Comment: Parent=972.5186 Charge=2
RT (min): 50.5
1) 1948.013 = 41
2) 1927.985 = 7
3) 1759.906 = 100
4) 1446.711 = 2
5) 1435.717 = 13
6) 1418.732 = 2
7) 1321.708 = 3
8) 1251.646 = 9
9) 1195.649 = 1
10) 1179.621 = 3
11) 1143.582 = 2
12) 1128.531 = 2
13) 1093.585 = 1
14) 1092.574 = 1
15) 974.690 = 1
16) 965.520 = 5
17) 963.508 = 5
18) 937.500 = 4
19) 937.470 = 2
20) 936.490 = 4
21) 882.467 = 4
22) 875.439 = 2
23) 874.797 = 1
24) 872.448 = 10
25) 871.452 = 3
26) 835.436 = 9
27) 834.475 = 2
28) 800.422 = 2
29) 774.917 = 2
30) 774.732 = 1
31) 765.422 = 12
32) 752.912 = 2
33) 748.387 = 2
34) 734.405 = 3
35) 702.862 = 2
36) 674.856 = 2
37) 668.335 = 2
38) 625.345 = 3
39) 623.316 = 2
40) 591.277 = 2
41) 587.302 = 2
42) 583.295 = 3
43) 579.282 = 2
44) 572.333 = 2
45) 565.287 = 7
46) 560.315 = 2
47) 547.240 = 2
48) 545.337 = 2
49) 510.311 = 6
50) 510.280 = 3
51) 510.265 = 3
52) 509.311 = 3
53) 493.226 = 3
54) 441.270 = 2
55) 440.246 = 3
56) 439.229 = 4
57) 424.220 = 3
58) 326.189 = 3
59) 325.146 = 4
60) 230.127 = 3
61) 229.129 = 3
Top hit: AIPNLNAASGVTTYGRPNK
Match confidence: confident, 99%
Alternative assignments: -
Chemical formula: C84H138N26O27
Precursor mass error: +0.1 ppm
Matched intensity: 50%
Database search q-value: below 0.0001
Protein match: RagB/SusD domain protein (Fjoh_3126, A5FF76)
Residues: 191-209
Taxon: Flavobacterium johnsoniae
Precursor neutral mass: 1943.023 Da
Residues whose order the peaks leave open: A1-I2, P3-N4, G10-V11, Y14-K19
Ion assignments: 439.229 int(PNLN); 509.311 b5+; 510.265 int(PNLNA); 734.405 y6+; 748.387 b8-NH3+; 765.422 b8+; 774.917 y15++; 835.436 y7+; 871.452 y17-H2O++; 936.490 y8+; 963.508 prec-H2O++; 1092.574 y10+; 1093.585 y10+ 13C; 1179.621 y11+; 1321.708 y13+; 1435.717 y14+; 1759.906 y17+

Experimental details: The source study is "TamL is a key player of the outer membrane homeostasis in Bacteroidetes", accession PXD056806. The sample under study is from Flavobacterium johnsoniae. Experimental condition: medium: CYE medium. The protease here was trypsin. MS/MS acquired on timsTOF Pro.